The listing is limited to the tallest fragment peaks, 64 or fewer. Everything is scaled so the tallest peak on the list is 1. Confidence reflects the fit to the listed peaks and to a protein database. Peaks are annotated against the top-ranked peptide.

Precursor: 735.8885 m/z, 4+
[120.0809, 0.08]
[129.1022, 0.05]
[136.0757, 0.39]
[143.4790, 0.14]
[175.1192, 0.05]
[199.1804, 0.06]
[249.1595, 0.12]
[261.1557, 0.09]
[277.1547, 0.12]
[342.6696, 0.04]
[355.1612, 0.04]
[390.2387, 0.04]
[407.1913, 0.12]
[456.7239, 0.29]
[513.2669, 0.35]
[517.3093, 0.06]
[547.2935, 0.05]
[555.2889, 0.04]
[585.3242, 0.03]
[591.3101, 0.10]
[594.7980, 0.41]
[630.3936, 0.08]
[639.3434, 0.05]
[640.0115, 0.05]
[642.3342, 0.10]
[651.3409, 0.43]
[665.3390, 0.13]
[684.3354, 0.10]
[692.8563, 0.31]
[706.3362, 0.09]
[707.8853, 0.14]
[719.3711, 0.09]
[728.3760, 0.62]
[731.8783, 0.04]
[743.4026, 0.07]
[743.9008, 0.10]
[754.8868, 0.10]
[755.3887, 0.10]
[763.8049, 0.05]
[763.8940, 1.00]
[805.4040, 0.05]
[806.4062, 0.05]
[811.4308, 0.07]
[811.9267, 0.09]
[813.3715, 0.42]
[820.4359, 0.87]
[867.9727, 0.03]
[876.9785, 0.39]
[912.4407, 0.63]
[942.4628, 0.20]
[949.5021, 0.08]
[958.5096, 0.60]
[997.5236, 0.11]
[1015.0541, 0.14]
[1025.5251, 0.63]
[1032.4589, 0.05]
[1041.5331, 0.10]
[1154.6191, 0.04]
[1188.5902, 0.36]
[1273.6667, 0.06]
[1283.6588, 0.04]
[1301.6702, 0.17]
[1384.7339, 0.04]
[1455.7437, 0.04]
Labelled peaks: 763.8940 (y14++); 820.4359 (y15++); 912.4407 (b8); 1025.5251 (b9); 728.3760 (y13++); 958.5096 (y17++); 651.3409 (b11++); 813.3715 (b7); 594.7980 (b10++); 876.9785 (y16++); 136.0757 (immonium Y); 1188.5902 (b10); 513.2669 (b9++); 692.8563 (y12++); 456.7239 (b8++); 942.4628 (y8); 1301.6702 (b11); 1015.0541 (y18++); 707.8853 (b12++); 249.1595 (internal IY-CO); 277.1547 (internal IY); 407.1913 (b7++); 684.3354 (b6); 1041.5331 (y9); 642.3342 (y11++); 755.3887 (y14-H2O++ isotope); 743.9008 (b13++ isotope); 754.8868 (y14-H2O++); 591.3101 (y5); 261.1557 (y2); 719.3711 (y13-H2O++); 706.3362 (y6); 811.9267 (y15-NH3++); 949.5021 (y17-H2O++); 811.4308 (y15-H2O++); 743.4026 (b13++); 129.1022 (y1-H2O); 547.2935 (y15+++); 639.3434 (y17+++); 806.4062 (y7 isotope); 805.4040 (y7); 390.2387 (internal IYL); 342.6696 (b6++); 1283.6588 (y11); 1154.6191 (y10); 555.2889 (b5); 1455.7437 (y13); 867.9727 (y16-H2O++)
Top hit: DRPSVEEVIYLLAATELVHVDSDKNK
Confidence in the match: 0.99
Mods: none; Chemical formula: C129H210N34O44; Calculated monoisotopic mass: 2939.5240 Da; Precursor mass error: +0.3 ppm; Explained intensity: 91%; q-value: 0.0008; Source protein: Condensin complex subunit 1 (dpy-28, Q9U2M1); Location: 796-821; Organism: Caenorhabditis elegans

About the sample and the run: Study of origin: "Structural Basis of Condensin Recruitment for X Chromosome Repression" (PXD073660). The origin of the sample is Caenorhabditis elegans. Sample conditions: treatment: BS3 cross-linking; dose: 0.5 mM BS3; extract: in-gel trypsin digest of cross-linked bands. Enzyme used for proteolysis: trypsin. Source instrument: Orbitrap Ascend.